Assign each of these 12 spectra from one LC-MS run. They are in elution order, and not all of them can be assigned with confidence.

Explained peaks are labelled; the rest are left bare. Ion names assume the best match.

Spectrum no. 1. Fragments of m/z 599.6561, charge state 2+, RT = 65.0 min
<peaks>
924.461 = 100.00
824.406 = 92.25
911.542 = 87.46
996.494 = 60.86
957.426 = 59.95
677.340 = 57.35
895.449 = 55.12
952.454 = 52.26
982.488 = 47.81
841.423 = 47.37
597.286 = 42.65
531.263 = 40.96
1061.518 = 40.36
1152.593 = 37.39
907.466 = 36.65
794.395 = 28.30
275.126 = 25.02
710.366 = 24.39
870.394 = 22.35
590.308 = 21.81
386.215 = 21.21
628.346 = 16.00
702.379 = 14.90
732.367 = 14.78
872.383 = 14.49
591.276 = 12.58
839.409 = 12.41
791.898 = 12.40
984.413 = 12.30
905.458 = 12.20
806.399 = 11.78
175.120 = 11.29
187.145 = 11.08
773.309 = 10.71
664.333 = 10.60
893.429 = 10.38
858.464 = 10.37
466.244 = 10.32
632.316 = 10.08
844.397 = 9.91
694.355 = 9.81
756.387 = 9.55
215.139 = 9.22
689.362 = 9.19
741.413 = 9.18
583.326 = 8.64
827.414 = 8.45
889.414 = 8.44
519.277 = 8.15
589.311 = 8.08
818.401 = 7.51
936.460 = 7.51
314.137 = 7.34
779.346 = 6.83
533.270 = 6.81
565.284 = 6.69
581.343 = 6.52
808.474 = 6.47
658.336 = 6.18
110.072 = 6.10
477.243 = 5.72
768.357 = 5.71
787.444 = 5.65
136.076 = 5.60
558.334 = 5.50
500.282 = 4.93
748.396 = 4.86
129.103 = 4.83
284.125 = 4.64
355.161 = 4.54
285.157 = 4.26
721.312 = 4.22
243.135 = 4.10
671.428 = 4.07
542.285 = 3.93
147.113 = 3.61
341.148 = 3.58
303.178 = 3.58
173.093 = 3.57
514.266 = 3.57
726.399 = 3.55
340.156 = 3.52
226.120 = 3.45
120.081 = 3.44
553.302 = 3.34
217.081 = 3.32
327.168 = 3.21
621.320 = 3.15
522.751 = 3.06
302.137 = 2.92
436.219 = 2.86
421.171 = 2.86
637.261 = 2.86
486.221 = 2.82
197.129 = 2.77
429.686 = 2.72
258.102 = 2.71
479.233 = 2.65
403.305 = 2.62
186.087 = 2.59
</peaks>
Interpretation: unidentified

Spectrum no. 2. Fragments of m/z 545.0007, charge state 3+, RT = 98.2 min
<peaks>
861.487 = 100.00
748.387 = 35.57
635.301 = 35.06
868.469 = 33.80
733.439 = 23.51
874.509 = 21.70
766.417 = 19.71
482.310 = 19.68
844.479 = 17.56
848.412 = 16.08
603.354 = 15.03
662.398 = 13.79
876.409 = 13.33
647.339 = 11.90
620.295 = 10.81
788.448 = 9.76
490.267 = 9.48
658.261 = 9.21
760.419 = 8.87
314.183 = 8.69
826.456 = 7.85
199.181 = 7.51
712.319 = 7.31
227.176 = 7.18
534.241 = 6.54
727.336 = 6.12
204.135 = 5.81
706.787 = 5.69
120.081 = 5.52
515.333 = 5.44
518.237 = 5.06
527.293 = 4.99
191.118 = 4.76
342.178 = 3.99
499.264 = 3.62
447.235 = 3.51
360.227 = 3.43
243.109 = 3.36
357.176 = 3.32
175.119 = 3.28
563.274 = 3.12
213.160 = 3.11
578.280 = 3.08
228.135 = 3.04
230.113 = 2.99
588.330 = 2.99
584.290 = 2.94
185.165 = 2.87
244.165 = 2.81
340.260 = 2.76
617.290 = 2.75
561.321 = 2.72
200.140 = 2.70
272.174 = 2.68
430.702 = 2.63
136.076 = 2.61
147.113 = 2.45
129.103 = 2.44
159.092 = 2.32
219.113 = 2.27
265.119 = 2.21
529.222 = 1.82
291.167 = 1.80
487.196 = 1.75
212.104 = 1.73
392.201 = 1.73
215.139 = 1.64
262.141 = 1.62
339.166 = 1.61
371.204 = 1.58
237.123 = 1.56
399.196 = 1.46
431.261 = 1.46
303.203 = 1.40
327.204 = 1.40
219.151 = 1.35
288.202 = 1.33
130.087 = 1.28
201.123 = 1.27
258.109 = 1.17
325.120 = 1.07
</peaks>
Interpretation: unassigned

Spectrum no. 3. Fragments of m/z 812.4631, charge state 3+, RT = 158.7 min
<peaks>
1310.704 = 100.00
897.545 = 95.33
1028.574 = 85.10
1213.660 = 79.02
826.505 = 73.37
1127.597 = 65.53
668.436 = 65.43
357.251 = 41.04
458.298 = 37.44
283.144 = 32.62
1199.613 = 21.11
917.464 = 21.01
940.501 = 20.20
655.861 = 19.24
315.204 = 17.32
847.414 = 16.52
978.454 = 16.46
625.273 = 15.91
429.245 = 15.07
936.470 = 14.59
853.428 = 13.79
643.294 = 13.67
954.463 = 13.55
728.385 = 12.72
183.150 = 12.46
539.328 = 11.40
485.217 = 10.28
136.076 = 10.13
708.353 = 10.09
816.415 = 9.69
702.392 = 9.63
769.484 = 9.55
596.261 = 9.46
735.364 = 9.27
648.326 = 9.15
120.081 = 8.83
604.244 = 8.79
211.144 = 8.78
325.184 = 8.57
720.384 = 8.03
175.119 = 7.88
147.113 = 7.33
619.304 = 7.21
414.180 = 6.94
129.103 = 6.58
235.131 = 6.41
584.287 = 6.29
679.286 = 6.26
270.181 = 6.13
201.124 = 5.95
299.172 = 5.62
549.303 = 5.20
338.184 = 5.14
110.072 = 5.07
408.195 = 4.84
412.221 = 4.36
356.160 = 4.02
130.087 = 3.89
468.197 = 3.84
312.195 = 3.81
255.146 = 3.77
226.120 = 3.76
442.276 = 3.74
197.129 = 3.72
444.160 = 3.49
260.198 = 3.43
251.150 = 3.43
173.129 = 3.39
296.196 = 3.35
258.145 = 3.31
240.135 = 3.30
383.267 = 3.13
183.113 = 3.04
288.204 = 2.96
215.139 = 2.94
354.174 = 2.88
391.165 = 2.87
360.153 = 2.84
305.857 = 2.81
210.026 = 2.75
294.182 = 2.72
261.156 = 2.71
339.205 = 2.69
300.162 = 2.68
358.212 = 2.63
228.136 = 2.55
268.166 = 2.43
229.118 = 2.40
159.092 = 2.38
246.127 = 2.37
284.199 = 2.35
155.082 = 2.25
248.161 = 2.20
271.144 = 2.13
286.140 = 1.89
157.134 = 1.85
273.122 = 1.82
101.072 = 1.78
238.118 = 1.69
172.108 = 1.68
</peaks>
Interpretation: no confident match
A peptide near this m/z would explain some peaks: ISLPGQMAGTPITPLK/2 at m/z 812.46, with y1 147.113, b2 201.124, y2 260.198, y3 357.251, y4 458.298, y6 668.436, y7 769.484, y8 826.505, y9 897.545, y10 1028.574, y12 1213.660

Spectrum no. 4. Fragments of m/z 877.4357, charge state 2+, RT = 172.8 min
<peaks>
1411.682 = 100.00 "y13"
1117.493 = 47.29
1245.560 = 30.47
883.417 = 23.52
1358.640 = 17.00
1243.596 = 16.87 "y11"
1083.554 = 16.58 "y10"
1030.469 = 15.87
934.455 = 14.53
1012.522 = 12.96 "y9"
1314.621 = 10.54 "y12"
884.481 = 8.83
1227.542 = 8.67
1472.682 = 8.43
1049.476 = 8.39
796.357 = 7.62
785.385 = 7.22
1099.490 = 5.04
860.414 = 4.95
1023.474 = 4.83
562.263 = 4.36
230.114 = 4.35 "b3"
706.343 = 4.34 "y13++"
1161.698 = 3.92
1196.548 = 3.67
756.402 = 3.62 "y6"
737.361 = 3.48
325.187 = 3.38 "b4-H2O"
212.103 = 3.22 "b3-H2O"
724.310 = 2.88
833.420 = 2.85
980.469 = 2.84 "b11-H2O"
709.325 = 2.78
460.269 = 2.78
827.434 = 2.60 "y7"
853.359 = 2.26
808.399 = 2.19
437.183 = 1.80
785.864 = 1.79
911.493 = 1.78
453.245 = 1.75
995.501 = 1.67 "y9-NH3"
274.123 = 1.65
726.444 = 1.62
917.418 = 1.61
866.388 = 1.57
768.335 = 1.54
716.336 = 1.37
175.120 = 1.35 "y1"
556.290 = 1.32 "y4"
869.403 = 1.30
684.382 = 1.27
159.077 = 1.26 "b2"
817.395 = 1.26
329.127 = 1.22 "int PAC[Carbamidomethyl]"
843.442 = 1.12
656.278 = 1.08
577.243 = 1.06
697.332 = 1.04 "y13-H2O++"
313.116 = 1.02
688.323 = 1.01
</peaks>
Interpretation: SAALPAC[Carbamidomethyl]AQGASLFFSR
Certainty: 90%
Could also be: none found
Looks chimeric with: ALPNLQSFSSFGSGEGR/2 at m/z 877.43, with y6 562.263, y7 709.325, y8 796.357, y11 1117.493, y13 1358.640, y14 1472.682

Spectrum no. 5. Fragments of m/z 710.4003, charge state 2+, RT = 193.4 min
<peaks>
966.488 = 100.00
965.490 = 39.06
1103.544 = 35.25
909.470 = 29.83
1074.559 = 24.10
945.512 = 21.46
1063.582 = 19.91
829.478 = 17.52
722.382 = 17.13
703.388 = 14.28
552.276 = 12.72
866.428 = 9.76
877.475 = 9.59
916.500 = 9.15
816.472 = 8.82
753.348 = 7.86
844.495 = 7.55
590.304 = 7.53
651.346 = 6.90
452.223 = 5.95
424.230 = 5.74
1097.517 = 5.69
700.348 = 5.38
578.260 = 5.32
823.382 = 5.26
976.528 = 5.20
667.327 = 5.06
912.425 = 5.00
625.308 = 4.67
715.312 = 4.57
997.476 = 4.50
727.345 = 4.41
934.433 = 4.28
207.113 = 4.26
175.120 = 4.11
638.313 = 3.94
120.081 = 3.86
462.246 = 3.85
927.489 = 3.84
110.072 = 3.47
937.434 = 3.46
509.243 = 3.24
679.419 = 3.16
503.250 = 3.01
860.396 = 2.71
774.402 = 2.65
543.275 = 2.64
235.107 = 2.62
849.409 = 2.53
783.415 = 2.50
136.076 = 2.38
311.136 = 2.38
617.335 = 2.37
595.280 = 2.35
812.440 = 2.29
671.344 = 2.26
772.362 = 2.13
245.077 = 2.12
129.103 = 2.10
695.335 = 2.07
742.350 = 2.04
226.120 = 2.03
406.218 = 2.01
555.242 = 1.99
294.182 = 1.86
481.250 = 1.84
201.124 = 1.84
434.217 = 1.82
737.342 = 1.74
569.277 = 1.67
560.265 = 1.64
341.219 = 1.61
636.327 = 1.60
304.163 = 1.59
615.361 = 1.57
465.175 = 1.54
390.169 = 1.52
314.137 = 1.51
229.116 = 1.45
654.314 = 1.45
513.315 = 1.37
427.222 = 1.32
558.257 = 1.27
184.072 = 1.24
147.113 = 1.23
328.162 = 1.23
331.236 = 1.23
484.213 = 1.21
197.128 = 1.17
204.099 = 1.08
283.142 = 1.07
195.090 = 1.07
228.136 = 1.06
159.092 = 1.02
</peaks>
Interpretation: no confident match

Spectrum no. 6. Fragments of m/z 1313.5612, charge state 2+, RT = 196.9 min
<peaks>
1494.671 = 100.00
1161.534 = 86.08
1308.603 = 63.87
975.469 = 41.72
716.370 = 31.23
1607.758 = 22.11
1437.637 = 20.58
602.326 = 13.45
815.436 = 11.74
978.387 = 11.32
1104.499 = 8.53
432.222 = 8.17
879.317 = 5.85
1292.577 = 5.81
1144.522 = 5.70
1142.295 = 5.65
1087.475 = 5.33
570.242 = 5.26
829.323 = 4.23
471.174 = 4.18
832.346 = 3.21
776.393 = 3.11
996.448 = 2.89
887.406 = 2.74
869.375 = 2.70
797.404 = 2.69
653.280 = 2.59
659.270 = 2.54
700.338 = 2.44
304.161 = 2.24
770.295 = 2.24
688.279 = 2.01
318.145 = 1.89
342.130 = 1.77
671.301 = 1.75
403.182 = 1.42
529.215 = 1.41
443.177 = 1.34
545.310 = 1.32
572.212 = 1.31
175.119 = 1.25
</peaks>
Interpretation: no confident match

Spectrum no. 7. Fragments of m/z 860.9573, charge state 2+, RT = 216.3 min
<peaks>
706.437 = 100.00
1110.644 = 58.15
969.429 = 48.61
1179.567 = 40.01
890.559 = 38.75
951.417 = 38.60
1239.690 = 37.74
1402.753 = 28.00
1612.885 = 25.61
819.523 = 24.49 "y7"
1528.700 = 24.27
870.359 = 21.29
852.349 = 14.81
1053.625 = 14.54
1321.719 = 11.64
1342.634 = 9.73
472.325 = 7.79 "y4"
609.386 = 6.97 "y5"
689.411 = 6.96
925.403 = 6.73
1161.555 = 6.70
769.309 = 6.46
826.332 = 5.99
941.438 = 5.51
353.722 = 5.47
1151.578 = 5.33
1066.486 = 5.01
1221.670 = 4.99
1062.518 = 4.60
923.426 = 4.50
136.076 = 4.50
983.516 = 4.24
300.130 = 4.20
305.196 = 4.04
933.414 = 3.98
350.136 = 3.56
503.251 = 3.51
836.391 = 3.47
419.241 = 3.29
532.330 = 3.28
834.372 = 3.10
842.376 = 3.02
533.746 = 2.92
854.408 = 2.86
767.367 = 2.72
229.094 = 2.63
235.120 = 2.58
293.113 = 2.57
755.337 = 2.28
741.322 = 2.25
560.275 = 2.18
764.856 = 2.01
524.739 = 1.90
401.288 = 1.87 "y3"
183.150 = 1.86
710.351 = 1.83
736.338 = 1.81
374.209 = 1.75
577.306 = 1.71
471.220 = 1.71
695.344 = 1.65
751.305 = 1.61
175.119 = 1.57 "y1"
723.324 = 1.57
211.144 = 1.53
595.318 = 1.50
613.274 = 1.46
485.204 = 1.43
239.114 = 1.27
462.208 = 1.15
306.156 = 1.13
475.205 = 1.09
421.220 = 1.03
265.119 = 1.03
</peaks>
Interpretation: SDGTNSGVSPPLHALLR
Certainty: 25%
Could also be: SDGTNSGVSPLPHALLR (confidence 5%)
Two adjacent residues could be the other way round.

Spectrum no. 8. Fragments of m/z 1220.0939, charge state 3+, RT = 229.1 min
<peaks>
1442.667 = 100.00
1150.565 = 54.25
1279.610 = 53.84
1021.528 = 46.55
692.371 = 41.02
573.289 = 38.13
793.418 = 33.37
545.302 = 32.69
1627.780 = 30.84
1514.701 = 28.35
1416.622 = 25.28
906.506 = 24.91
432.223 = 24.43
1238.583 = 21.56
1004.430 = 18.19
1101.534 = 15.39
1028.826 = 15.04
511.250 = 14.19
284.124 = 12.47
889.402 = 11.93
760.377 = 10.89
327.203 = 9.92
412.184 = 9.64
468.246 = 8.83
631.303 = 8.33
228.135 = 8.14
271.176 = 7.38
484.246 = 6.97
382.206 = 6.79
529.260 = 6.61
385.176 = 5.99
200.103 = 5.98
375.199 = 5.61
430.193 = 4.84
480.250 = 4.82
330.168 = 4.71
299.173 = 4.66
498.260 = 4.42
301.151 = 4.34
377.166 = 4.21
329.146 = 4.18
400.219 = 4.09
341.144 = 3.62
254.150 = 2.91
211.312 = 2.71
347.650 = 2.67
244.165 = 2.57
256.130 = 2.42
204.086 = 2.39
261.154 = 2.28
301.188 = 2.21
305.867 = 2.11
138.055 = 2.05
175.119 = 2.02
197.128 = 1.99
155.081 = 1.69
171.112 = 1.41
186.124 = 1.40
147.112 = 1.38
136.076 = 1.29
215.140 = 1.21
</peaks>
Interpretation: unknown

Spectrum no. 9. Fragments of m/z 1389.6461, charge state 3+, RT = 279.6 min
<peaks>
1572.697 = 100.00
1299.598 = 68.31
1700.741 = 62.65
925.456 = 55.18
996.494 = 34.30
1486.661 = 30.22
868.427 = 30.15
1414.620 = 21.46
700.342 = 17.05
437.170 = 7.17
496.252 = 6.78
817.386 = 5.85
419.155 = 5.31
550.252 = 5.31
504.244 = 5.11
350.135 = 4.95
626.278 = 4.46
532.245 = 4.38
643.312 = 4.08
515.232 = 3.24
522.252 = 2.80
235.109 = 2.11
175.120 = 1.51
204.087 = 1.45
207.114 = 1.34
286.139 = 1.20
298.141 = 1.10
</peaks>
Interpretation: no confident match

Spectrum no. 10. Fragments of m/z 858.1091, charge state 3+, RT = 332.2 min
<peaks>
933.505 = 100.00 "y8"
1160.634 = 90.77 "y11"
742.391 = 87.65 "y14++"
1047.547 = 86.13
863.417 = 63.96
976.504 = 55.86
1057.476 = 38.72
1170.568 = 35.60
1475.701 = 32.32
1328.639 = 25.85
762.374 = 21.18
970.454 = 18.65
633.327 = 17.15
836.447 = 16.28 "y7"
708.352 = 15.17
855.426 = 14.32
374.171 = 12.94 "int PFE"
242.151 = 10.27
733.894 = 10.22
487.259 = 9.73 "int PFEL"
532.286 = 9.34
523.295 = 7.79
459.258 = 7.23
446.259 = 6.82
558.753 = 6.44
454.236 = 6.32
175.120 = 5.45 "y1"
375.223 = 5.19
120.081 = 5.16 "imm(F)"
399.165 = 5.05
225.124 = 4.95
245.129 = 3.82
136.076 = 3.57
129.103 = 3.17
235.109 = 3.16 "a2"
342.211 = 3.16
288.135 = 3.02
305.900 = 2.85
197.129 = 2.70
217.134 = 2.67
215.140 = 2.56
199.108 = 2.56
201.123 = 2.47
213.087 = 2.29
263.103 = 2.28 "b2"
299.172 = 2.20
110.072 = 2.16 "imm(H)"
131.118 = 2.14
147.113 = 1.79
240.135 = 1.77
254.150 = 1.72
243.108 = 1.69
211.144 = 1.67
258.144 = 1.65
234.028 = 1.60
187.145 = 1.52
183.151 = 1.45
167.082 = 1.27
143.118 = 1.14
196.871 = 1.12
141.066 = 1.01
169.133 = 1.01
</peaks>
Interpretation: DFPFELIPEPPEGGLPGPWALHR at M+1
Certainty: 90%
Could also be: none found
Looks chimeric with: AAVETAEC[Carbamidomethyl]VNAAIILALTETGQTAR/3 at m/z 858.45, with b3 242.151, y5 532.286, y6 633.327, y7 762.374, y8 863.417, y9 976.504, y10 1047.547

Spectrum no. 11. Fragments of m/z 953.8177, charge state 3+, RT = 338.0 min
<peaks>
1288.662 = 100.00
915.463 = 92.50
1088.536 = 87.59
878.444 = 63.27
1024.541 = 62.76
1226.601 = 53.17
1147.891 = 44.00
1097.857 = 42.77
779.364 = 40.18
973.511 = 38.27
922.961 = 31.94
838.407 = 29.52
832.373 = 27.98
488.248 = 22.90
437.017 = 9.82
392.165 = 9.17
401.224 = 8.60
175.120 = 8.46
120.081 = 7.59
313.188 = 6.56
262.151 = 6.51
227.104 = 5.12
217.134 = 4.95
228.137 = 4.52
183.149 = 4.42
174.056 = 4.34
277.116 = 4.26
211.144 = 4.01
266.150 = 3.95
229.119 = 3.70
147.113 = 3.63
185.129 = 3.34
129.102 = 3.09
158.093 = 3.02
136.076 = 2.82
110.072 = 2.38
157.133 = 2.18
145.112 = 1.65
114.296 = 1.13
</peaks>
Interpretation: unassigned

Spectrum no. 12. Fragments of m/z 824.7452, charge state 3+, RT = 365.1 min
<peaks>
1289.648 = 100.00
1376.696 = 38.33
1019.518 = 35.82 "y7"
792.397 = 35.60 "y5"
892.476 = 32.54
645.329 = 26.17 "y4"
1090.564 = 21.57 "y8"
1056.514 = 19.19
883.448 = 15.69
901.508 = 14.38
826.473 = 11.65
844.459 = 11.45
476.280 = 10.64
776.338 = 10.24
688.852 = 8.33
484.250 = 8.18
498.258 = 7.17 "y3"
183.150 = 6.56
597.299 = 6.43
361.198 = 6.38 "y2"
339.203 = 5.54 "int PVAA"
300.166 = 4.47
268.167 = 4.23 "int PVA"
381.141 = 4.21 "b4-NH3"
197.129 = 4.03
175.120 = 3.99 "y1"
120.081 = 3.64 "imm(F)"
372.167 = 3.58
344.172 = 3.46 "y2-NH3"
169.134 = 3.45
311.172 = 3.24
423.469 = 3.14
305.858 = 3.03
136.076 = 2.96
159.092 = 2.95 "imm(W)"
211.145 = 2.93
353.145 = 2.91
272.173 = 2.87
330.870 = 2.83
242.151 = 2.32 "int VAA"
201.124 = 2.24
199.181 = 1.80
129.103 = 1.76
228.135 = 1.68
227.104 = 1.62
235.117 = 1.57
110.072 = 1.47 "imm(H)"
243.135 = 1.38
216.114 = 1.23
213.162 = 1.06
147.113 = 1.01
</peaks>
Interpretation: NGEPIPVAAASNM[Oxidation]LANIFFHWR at M+1
Certainty: 90%
Could also be: none found

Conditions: Species listed for the study: Homo sapiens and Toxoplasma gondii RH. Sample conditions: strain: RH AP2XII-1 mAID / AP2XI-2 mAID; material: infected human foreskin fibroblast cells; genotype: AP2XII-1 and AP2XI-2 conditional double knockdown (auxin-inducible degron); treatment: indole-3-acetic acid (AP2 depletion); time: 48 h; medium: DMEM with 10% fetal bovine serum. Protease: trypsin. Instrument | Q Exactive HF.